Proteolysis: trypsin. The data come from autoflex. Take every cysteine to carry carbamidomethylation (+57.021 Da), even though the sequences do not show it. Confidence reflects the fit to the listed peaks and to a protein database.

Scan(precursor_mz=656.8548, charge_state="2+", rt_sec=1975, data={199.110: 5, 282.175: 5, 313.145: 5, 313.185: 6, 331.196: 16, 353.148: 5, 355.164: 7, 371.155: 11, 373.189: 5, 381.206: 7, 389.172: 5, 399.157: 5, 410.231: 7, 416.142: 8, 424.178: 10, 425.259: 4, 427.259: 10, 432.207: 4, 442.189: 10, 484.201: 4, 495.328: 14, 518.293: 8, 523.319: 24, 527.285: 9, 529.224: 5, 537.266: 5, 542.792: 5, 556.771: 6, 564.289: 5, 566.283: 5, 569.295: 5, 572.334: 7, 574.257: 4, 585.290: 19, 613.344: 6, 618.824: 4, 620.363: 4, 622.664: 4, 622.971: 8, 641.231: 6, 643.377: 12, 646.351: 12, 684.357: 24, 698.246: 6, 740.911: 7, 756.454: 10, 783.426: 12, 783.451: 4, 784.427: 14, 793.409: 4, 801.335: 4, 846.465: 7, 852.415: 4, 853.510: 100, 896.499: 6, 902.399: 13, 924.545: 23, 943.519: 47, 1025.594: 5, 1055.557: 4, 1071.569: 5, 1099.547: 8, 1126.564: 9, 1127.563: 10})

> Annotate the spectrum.
y3+ +PSK (331.196) | y5+ +QI (572.334) | y6+ +A (643.377) | y7+ +L (756.454) | y8+ +P (853.510) | y8++ (427.259) | y9+ +A (924.545) | y10+ +T (1025.594) | y3-H2O+ (313.185) | b4-H2O+ (371.155) | b5-H2O+ (442.189) | b9-NH3+ (852.415) | int. PLAQI (523.319)

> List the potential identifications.
EASTAPLAQIPSK
Confidence in the match: 99%
Probable co-eluting peptide: GQDDLVVCLHR [z=2] - b4+ (416.142) | y3+ (425.259) | b5+ (529.224) | y4+ (585.290) | y5+ (684.357) | y6+ (783.426) | y9+ (1126.564)